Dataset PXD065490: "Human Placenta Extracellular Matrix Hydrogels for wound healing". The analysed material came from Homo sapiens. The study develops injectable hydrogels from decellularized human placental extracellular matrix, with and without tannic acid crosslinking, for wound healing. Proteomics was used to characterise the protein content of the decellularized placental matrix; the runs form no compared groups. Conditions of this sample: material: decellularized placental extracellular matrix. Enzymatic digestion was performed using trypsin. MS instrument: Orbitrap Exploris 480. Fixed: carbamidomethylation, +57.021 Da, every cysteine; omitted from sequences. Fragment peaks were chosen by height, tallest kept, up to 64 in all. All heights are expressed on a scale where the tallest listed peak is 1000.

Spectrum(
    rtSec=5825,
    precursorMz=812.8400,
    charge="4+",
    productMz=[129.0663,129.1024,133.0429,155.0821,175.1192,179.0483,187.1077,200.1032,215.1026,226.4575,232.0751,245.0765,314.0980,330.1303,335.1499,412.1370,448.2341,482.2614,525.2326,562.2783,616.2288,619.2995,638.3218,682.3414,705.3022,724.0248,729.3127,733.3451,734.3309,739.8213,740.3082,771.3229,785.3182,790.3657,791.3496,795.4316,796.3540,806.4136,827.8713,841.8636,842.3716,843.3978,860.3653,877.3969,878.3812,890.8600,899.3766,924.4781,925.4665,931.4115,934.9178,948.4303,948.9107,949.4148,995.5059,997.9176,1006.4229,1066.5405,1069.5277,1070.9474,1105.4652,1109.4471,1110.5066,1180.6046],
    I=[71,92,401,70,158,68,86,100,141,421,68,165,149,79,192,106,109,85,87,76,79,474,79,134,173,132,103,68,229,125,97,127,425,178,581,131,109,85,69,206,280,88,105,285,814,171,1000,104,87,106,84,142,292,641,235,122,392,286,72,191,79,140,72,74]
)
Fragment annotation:
175.1192: y1 +R
335.1499: y2 +C
448.2341: y3 +L
562.2783: y4 +N
619.2995: y5 +G
733.3451: y6 +N
790.3657: y7 +G
877.3969: y8 +S
948.4303: y9 +A
878.3812: y23^3
412.1370: b3 +CNH
616.2288: b5 +GF
729.3127: b6 +I
705.3022: b12^2
785.3182: b13^2 +C
841.8636: b14^2 +I
899.3766: b15^2 +D
948.9107: b16^2 +V
1006.4229: b17^2 +D
1070.9474: b18^2 +E
860.3653: y8-NH3
931.4115: y9-NH3
525.2326: b9-NH3^2
890.8600: b15-NH3^2
997.9176: b17-NH3^2
133.0429: a1
187.1077: int. DV-CO
215.1026: int. DV
232.0751: int. CA
245.0765: int. DE
330.1303: int. DVD
842.3716: b14^2 M+1
949.4148: b16^2 M+1
Rank 1: CNHGFILSHNNDCIDVDECASGNGNLCR (confidence 99%)
Chemical formula: C128H198N44O48S4
Calculated mass: 3247.3288 Da
Precursor mass error: +0.6 ppm
Cleavages seen: 19 of 27
Protein match: Fibrillin-1 (FBN1, P35555)
Residues: 1916-1943
Organism: Homo sapiens
Order not shown by the fragments: C1-H3, G4-F5, L7-D12